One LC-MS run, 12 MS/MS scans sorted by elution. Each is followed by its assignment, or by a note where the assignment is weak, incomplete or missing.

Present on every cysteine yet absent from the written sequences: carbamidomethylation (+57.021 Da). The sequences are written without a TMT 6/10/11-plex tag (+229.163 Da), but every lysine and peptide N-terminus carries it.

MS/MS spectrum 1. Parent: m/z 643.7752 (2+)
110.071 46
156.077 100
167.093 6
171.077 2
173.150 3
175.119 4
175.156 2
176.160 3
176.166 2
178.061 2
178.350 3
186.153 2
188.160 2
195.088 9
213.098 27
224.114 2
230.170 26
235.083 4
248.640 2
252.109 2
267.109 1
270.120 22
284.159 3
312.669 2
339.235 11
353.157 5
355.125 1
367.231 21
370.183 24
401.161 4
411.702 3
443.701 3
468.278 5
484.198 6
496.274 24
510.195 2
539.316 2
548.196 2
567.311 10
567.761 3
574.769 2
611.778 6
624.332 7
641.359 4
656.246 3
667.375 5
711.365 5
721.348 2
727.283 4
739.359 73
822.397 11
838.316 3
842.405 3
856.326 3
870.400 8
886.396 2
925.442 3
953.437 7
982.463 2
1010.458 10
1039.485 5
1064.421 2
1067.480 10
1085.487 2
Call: HEAGDM(ox)MGGH
Chance of being right: 98%
PTMs: oxidation on M6
Mass error: -1.9 ppm
Taxon: Mus musculus
Peak annotations: 156.077: y1, 739.359: b5, 110.071: imm. H, 213.098: y2, 230.170: tag ion, 370.183: b5^2, 496.274: b2, 270.120: y3, 367.231: b1, 339.235: a1, 822.397: b6-CH4SO, 567.311: b3, 1067.480: b9-CH4SO, 1010.458: b8-CH4SO, 195.088: y2-H2O, 953.437: b7-CH4SO, 624.332: b4, 611.778: precursor-CH4SO^2, 484.198: y5-CH4SO, 468.278: a2, 711.365: a5, 401.161: y4, 727.283: y8-CH4SO, 443.701: b6^2, 656.246: y7-CH4SO, 856.326: y9-CH4SO, 252.109: y3-H2O, 539.316: a3, 886.396: b6, 721.348: b5-H2O, 548.196: y5

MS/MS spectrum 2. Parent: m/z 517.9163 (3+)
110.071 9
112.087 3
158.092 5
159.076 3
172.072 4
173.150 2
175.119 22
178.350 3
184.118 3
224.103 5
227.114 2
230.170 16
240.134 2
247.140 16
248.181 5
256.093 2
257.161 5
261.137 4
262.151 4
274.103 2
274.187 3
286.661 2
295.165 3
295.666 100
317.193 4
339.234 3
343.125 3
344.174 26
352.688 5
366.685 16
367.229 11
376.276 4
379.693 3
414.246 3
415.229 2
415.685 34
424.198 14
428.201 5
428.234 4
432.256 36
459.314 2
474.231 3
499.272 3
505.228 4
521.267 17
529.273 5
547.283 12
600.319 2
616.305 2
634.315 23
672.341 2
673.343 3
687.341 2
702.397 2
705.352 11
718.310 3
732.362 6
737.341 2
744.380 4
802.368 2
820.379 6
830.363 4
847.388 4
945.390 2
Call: HN(-nh3)GPNDASDGTVR
Chance of being right: 75%
Peak annotations: 432.256: y4, 415.685: b6-NH3^2, 344.174: y7-H2O^2, 634.315: y6, 175.119: y1, 521.267: b3, 230.170: tag ion, 366.685: b5^2, 424.198: b6^2, 547.283: y5, 705.352: y7, 367.229: b1, 110.071: imm. H, 732.362: b5, 820.379: y8, 158.092: y1-NH3, 529.273: y5-H2O, 257.161: y2-NH3, 261.137: b3^2, 847.388: b6, 830.363: b6-NH3, 184.118: b1^2, 414.246: y4-H2O, 112.087: imm. R-NH3, 274.187: y2, 159.076: AS internal, 339.234: a1, 256.093: DAS-H2O internal, 415.229: y4-NH3, 616.305: y6-H2O, 687.341: y7-H2O, 274.103: DAS internal, 802.368: y8-H2O

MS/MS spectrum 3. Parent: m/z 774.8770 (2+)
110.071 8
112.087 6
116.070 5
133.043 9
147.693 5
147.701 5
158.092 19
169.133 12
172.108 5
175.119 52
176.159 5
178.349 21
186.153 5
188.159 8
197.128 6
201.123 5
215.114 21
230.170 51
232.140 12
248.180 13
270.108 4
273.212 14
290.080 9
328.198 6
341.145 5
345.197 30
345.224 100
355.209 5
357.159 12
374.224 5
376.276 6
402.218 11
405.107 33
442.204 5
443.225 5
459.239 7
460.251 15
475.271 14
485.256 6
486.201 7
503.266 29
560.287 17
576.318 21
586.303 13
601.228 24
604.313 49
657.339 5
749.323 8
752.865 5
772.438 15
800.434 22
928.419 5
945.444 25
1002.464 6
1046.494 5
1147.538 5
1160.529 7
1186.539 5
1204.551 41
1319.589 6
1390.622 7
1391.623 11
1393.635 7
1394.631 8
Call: DGTTPVCEDIGR
Chance of being right: 99%
PTMs: only the fixed ones
Mass error: -3.8 ppm
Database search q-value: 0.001
Peak annotations: 345.224: y3, 175.119: y1, 230.170: tag ion, 604.313: b4, 405.107: CED internal, 345.197: b1, 503.266: b3, 945.444: y8, 601.228: PVCED internal, 800.434: b6, 215.114: y2-NH3, 576.318: a4, 158.092: y1-NH3, 772.438: a6, 460.251: y4, 475.271: a3, 586.303: b4-H2O, 232.140: y2, 357.159: PVC internal, 169.133: PV-CO internal, 402.218: b2, 290.080: CE internal, 133.043: imm. C(cam), 749.323: y6, 486.201: PVCE internal, 328.198: y3-NH3, 197.128: PV internal, 112.087: imm. R-NH3, 485.256: b3-H2O, 1147.538: y10, 1046.494: y9, 928.419: y8-NH3, 443.225: y4-NH3, 374.224: a2

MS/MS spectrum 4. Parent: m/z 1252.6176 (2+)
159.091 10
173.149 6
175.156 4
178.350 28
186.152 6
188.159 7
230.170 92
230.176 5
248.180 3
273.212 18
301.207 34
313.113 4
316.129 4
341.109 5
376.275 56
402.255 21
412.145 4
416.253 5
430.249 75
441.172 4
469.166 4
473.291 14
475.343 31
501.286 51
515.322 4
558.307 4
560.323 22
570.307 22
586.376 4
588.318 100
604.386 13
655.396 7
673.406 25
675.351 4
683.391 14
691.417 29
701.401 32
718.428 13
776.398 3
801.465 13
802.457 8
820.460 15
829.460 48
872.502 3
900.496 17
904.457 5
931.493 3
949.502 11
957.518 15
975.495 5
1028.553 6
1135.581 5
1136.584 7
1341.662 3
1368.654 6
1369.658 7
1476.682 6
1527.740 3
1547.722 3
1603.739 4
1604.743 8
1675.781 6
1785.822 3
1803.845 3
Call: none found

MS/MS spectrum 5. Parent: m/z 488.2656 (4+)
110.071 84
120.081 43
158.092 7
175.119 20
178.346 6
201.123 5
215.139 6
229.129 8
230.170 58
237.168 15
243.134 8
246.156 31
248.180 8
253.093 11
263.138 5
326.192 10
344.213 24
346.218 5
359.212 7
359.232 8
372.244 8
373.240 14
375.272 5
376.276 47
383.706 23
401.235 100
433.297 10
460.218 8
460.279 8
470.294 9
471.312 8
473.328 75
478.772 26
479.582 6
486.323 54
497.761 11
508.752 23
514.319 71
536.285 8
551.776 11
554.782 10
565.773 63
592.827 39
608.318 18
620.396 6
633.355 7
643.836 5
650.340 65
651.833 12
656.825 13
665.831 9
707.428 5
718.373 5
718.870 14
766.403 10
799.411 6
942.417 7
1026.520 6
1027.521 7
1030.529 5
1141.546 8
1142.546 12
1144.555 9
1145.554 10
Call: NGIHDLDNISFPK plus a sodium ion in place of a proton (+21.982 Da), site not determined
Chance of being right: 90%
Taxon: Homo sapiens
Peak annotations: 401.235: b2, 110.071: imm. H, 473.328: y2, 514.319: b3, 650.340: y9^2, 565.773: b8^2, 230.170: tag ion, 486.323: a3, 376.276: y1, 120.081: imm. F, 592.827: y8^2, 344.213: b1, 508.752: b7^2, 383.706: b5^2, 237.168: y2^2, 373.240: a2, 718.870: y10^2, 656.825: b10-H2O^2, 253.093: HD internal, 326.192: b4^2, 766.403: b5, 665.831: b10^2, 536.285: y7^2, 620.396: y3, 479.582: y10^3, 707.428: y4, 201.123: IS internal

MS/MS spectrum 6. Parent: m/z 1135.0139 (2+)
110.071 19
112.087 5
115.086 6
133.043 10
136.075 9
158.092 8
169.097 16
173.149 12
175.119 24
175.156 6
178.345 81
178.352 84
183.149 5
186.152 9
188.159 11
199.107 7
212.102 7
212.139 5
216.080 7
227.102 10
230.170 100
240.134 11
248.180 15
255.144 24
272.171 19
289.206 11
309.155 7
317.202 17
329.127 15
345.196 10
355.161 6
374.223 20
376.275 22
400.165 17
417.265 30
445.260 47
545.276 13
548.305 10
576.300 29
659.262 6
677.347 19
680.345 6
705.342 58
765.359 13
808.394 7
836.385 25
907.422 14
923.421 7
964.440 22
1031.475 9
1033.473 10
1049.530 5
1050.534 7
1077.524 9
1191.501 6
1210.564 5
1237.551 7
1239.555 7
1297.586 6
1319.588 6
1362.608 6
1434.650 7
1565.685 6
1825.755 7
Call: SGAMEMAGLCPAACMQTPR as its M+1 isotope
Chance of being right: 99%
PTMs: only the fixed ones
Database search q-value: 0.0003
Taxon: Homo sapiens
Peak annotations: 230.170: tag ion, 705.342: b5, 445.260: b3, 417.265: a3, 576.300: b4, 836.385: b6, 175.119: y1, 255.144: y2-NH3, 964.440: b8, 374.223: b2, 677.347: a5, 272.171: y2, 400.165: CPAA internal, 317.202: b1, 329.127: CPA internal, 907.422: b7, 240.134: PAA internal, 289.206: a1, 548.305: a4, 133.043: imm. C(cam), 1077.524: b9, 1031.475: y9, 158.092: y1-NH3, 1050.534: a9 iso1, 1237.551: b10, 808.394: a6, 659.262: PAACMQ internal, 1191.501: y10, 112.087: imm. R-NH3, 1049.530: a9

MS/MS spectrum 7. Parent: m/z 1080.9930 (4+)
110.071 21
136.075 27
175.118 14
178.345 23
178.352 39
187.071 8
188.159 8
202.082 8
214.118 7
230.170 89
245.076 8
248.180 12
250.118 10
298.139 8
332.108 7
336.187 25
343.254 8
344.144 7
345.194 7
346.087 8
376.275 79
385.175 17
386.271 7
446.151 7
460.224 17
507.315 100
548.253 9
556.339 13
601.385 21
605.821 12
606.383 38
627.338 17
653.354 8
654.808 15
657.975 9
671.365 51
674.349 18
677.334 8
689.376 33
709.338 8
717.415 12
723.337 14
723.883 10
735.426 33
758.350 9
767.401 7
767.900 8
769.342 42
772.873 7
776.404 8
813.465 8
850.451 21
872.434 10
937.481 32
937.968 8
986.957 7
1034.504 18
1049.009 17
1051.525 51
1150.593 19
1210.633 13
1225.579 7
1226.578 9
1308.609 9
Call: RTS(ph)DPSAAVNHVSSTTSLGENYEDDDLVNSDEVMK
Chance of being right: 60%
Competing matches: RT(ph)SDPSAAVNHVSSTTSLGENYEDDDLVNSDEVMK [25%]
Localization is not certain.
Taxon: Homo sapiens
Peak annotations, taking the likeliest candidate: 507.315: y2, 230.170: tag ion, 376.275: y1, 1051.525: y7, 671.365: b4-H3PO4, 769.342: b4, 606.383: y3, 735.426: y4, 937.481: y6, 136.075: imm. Y, 336.187: b4-H3PO4^2, 110.071: imm. H, 850.451: y5, 1150.593: y8, 674.349: b11-H3PO4^2, 1034.504: y7-NH3, 385.175: b4^2, 654.808: b10^2, 723.337: b11^2, 556.339: b3-H3PO4, 1210.633: b10-H3PO4, 717.415: y4-H2O, 605.821: b10-H3PO4^2, 723.883: b12-H3PO4^2, 1308.609: b10, 548.253: b8^2, 202.082: NS internal, 245.076: ED internal, 187.071: GE internal, 346.087: DDD internal, 767.900: b13-H3PO4^2 iso1, 446.151: NSDE internal, 386.271: b1, 344.144: DDL internal, 772.873: b12^2, 767.401: b13-H3PO4^2, 332.108: SDE internal, 214.118: VN internal

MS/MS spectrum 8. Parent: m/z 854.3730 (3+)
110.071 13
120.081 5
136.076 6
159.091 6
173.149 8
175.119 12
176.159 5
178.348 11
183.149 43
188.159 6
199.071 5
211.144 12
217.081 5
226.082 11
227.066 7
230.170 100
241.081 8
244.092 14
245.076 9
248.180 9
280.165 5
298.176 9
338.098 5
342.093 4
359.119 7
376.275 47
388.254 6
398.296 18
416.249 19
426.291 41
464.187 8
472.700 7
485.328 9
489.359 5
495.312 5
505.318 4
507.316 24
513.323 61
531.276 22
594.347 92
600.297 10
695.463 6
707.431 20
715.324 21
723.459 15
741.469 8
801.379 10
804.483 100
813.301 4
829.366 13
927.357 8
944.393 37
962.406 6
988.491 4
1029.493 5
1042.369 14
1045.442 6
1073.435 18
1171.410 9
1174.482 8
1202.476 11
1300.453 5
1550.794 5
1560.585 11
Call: WDS(ph)DNDEENEDVPISMK
Chance of being right: 99%
PTMs: phosphorylation on S3
Mass error: -4.3 ppm
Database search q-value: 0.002
Taxon: Homo sapiens
Peak annotations: 230.170: tag ion, 804.483: y5, 594.347: y3, 376.275: y1, 183.149: PI-CO internal, 944.393: b6-H3PO4, 507.316: y2, 531.276: b2, 715.324: b4-H3PO4, 707.431: y4, 416.249: b1, 1073.435: y16^2, 244.092: EN internal, 1042.369: b6, 829.366: b5-H3PO4, 211.144: PI internal, 1202.476: b8-H3PO4, 1560.585: b11-H3PO4, 226.082: EN-H2O internal, 600.297: b3-H3PO4, 298.176: PIS internal, 245.076: DE internal, 1171.410: b7, 359.119: NDE internal, 227.066: DE-H2O internal, 159.091: imm. W, 388.254: a1, 1300.453: b8, 217.081: DE-CO internal, 280.165: PIS-H2O internal, 813.301: b4

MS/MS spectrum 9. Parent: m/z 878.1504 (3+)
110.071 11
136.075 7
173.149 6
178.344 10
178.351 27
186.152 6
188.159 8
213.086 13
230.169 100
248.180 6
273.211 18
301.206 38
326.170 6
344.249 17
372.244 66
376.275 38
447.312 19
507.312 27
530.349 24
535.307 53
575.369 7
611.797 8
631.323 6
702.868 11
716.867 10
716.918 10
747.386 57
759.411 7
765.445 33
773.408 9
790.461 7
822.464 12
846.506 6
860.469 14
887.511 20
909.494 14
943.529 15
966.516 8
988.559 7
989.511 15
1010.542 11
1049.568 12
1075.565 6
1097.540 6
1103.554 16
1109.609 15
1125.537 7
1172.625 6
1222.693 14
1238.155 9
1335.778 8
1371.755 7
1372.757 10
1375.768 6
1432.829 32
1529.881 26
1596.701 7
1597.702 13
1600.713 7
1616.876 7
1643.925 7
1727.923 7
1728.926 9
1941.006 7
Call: unassigned

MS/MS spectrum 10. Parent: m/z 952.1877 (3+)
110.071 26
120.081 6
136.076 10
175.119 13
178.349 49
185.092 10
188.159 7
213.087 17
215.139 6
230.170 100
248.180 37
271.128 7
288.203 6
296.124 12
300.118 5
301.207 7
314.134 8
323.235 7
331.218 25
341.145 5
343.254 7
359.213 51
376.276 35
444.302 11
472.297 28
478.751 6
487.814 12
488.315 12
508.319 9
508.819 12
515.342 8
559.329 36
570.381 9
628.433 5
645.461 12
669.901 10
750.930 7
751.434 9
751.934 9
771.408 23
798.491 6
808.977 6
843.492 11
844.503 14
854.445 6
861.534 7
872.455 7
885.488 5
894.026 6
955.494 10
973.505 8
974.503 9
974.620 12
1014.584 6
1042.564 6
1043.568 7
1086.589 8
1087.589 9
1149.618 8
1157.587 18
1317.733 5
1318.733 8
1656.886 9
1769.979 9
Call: EISPDTTLLD(-h2o)LQNNDISELRK
Chance of being right: 80%
Peak annotations: 230.170: tag ion, 359.213: b1, 559.329: b3, 376.276: y1, 472.297: b2, 331.218: a1, 771.408: b5, 844.503: y5-NH3, 296.124: PDT-H2O internal, 974.620: y6, 488.315: y6^2 iso1, 645.461: y3, 487.814: y6^2, 444.302: a2, 955.494: b7-H2O, 1087.589: b8 iso1, 974.503: b7 iso1, 973.505: b7, 1086.589: b8, 1318.733: y9 iso1, 314.134: PDT internal, 872.455: b6, 861.534: y5, 323.235: y3^2, 854.445: b6-H2O, 628.433: y3-NH3, 1317.733: y9, 300.118: SPD internal

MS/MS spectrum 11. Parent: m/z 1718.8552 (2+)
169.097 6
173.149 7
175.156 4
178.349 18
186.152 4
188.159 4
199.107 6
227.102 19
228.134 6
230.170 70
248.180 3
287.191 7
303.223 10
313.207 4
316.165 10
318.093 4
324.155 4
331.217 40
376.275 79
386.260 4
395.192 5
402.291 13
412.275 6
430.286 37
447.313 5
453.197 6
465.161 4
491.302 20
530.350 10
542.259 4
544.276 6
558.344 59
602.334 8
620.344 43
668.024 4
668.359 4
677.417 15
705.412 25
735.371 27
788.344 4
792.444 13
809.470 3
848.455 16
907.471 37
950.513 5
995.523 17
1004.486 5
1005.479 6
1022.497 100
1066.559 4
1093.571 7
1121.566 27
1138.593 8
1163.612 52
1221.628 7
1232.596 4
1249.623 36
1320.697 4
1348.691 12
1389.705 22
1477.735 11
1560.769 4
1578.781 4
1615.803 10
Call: TVQFSDDVQVETIEPEPEPAFIDEDK as its M+1 isotope
Chance of being right: 99%
PTMs: only the fixed ones
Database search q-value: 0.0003
Taxon: Homo sapiens
Peak annotations: 1022.497: b7, 376.275: y1, 230.170: tag ion, 558.344: b3, 1163.612: y8, 620.344: y3, 331.217: b1, 430.286: b2, 907.471: b6, 1249.623: b9, 1121.566: b8, 735.371: y4, 705.412: b4, 1389.705: y10, 491.302: y2, 227.102: EP internal, 995.523: y6, 848.455: y5, 677.417: a4, 792.444: b5, 402.291: a2, 1348.691: b10, 1477.735: b11, 1615.803: y12, 530.350: a3, 303.223: a1, 316.165: PAF internal, 602.334: y3-H2O, 1093.571: a8, 1221.628: a9, 169.097: PA internal, 453.197: EPEP internal, 412.275: b2-H2O, 1005.479: b7-NH3, 544.276: PAFID internal, 199.107: EP-CO internal, 228.134: VQ internal, 395.192: PEPA internal, 1004.486: b7-H2O, 1560.769: b12-H2O, 542.259: PEPAF internal, 324.155: PEP internal, 1066.559: y7, 1578.781: b12, 1232.596: b9-NH3, 465.161: FSDD internal, 318.093: SDD internal, 1320.697: a10

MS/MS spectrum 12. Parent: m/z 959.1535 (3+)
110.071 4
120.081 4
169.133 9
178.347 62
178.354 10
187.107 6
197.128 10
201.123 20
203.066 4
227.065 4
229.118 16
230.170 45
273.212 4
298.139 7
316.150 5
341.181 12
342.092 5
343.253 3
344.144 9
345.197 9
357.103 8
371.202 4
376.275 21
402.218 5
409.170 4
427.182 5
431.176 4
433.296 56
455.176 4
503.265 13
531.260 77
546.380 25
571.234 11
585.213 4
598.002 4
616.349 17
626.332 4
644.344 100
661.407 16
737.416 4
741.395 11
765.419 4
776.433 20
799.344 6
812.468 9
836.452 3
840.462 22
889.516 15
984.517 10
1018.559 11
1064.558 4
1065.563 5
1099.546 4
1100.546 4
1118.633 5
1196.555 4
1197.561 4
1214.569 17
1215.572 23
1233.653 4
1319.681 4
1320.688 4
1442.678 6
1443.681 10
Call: no peptide assigned

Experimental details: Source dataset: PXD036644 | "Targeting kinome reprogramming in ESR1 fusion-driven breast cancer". The study's record names Homo sapiens and Mus musculus. Experimental condition: material: patient-derived xenograft tumor; clinical group: ER-positive breast cancer; fraction: 05. Digestion protease: trypsin. Spectra were recorded on LTQ Orbitrap using HCD fragmentation.